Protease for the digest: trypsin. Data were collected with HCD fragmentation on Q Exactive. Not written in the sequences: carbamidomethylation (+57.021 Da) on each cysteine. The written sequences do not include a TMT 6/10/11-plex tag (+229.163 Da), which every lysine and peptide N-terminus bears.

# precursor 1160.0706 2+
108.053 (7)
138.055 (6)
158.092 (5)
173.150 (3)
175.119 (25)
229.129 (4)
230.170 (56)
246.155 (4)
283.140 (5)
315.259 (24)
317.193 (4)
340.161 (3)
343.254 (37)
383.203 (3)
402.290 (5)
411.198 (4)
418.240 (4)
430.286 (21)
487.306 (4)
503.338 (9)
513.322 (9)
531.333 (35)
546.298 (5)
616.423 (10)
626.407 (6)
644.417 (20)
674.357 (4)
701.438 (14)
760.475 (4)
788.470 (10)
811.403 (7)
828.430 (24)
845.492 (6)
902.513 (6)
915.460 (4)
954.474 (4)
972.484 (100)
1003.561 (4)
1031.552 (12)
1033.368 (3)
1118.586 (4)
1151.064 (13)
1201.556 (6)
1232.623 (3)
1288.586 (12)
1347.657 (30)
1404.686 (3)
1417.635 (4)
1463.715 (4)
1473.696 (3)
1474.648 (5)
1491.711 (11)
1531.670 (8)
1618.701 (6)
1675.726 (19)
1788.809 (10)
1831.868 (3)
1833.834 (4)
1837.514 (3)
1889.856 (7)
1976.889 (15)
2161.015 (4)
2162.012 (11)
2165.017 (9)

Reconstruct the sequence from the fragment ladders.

A precursor at m/z 1160.0706 with charge 2+ means a neutral mass of 2318.127 Da.

We read the y series from the C-terminus, starting from water plus a proton (19.018):
y1 175.119: +156.101 = R
y2 246.155: +71.036 = A
y3 317.193: +71.038 = A
y4 418.240: +101.047 = T
y 546.298: +128.058 = a gap that may be Q, or A + G (this step gives no order)
y 674.357: +128.059 = a gap that may be Q, or A + G (this step gives no order)
y 828.430: +154.073 = a gap that may be G + P (this step gives no order)
y 915.460: +87.030 = S
y 972.484: +57.024 = G
y 1201.556: +229.072 = a gap that may be D + N (this step gives no order)
y 1288.586: +87.030 = S
y 1417.635: +129.049 = E
y 1474.648: +57.013 = G
y 1531.670: +57.022 = G
y 1618.701: +87.031 = S
y 1675.726: +57.025 = G
y 1788.809: +113.083 = L/I
y 1889.856: +101.047 = T
y 1976.889: +87.033 = S
Spacing between the final y ion and MH+: 342.24 = L/I with the terminal +229.16

b ladder, starting at 1.007 for a proton, read from the N-terminus:
b1 343.254: +342.247 = L/I with the terminal +229.16
b2 430.286: +87.032 = S
b3 531.333: +101.047 = T
b4 644.417: +113.084 = L/I
b5 701.438: +57.021 = G
b6 788.470: +87.032 = S
b7 845.492: +57.022 = G
b8 902.513: +57.021 = G
b9 1031.552: +129.039 = E
b10 1118.586: +87.034 = S
b 1232.623: +114.037 = possibly N, or G + G
b 1347.657: +115.034 = D
b 1404.686: +57.029 = G
b 1491.711: +87.025 = S

Together the steps give LSTLGSGGES[114.037]DGS[154.073][128.059][128.058]TAAR, with each open stretch written as its mass. I and L are not distinguished.

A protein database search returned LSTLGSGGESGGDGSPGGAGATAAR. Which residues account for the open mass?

114.037 = GG (calculated 114.043)
154.073 = PG (calculated 154.074)
128.059 = GA (calculated 128.059)
128.058 = GA (calculated 128.059)
Its calculated mass is 2318.130 Da, and the precursor gives 2318.127.

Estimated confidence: 99%
Fragment assignments:
  972.484 y(12)
  230.170 cleaved tag
  343.254 b(1)
  531.333 b(3)
  1347.657 b(13)
  175.119 y(1)
  315.259 a(1)
  828.430 y(10)
  430.286 b(2)
  644.417 b(4)
  1675.726 y(21)
  1976.889 y(24)
  701.438 b(5)
  1151.064 precursor-H2O^2+
  1288.586 y(16)
  1031.552 b(9)
  1491.711 b(15)
  788.470 b(6)
  616.423 a(4)
  1788.809 y(22)
  503.338 a(3)
  513.322 b(3)-H2O
  1531.670 y(19)
  811.403 y(10)-NH3
  1889.856 y(23)
  1618.701 y(20)
  1201.556 y(15)
  845.492 b(7)
  626.407 b(4)-H2O
  902.513 b(8)
  283.140 internal PGGA
  1474.648 y(18)
  546.298 y(6)
  158.092 y(1)-NH3
  402.290 a(2)
  229.129 y(2)-NH3
  915.460 y(11)
  1463.715 a(15)
  674.357 y(8)
  1003.561 a(9)
  411.198 internal PGGAGA
  760.475 a(6)
  954.474 y(12)-H2O
  246.155 y(2)
  418.240 y(4)
  1118.586 b(10)
  1417.635 y(17)
  317.193 y(3)
  340.161 internal PGGAG
  1404.686 b(14)
  1232.623 b(12)
  1473.696 b(15)-H2O